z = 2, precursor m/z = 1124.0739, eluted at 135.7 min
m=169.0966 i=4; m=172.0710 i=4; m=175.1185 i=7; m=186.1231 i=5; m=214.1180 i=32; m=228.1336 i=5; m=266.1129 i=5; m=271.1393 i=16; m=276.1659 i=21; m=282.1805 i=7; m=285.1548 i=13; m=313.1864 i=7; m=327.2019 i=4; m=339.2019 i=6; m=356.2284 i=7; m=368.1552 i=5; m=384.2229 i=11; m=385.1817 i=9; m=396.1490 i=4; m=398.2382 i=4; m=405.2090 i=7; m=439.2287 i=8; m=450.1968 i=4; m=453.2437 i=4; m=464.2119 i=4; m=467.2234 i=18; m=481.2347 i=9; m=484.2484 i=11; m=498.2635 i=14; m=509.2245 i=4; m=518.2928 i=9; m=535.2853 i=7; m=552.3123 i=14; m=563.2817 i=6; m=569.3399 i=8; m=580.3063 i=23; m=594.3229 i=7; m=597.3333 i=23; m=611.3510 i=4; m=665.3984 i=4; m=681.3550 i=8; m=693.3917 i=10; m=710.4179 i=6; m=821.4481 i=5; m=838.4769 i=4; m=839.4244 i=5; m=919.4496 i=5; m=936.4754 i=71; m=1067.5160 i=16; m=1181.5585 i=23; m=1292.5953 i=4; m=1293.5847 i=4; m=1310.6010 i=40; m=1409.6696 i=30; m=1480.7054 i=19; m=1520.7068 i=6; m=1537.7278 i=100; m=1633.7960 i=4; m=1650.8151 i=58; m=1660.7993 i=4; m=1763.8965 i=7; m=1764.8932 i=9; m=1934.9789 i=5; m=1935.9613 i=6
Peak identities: y1 +R at 175.1185, y2 +T at 276.1659, y3 +E at 405.2090, y4 +L at 518.2928, y5 +Y at 681.3550, y7 +GT at 839.4244, y8 +P at 936.4754, y9 +M at 1067.5160, y10 +N at 1181.5585, y11 +E at 1310.6010, y12 +V at 1409.6696, y13 +A at 1480.7054, y14 +G at 1537.7278, y15 +I at 1650.8151, y16 +I at 1763.8965, b2 +VN at 214.1180, b3 +V at 313.1864, b5 +GN at 484.2484, b6 +I at 597.3333, b7 +I at 710.4179, b9 +GA at 838.4769, y8-NH3 at 919.4496, y11-H2O at 1292.5953, y11-NH3 at 1293.5847, y14-NH3 at 1520.7068, y15-NH3 at 1633.7960, b5-NH3 at 467.2234, b6-NH3 at 580.3063, b7-NH3 at 693.3917, b9-NH3 at 821.4481, a2 at 186.1231, a6 at 569.3399, int(GN) at 172.0710, int(NI) at 228.1336, int(NVG) at 271.1393, int(GNI) at 285.1548, int(VGNI) at 384.2229, int(NVGN) at 385.1817, int(GNII) at 398.2382, y16 iso1 at 1764.8932
Candidate sequences: {"VNVGNIIGAVENMPGTYLETR": "99%"}
Modifications: none
Elemental formula: C97H159N27O32S
Calculated mass: 2246.1365 Da
Error: -1.5 ppm
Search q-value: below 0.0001
Species: Ruegeria pomeroyi
Neutral mass: 2246.133 Da
Stretches of unproven order: V1-N2, G4-N5, G15-T16

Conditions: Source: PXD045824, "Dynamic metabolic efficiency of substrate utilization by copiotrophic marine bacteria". The study's record names Alteromonas macleodii and Ruegeria pomeroyi DSS-3. Recorded for this sample: strain: DSS-3; material: cells; medium: acetate. Protease: trypsin. Spectrometer: Orbitrap Fusion.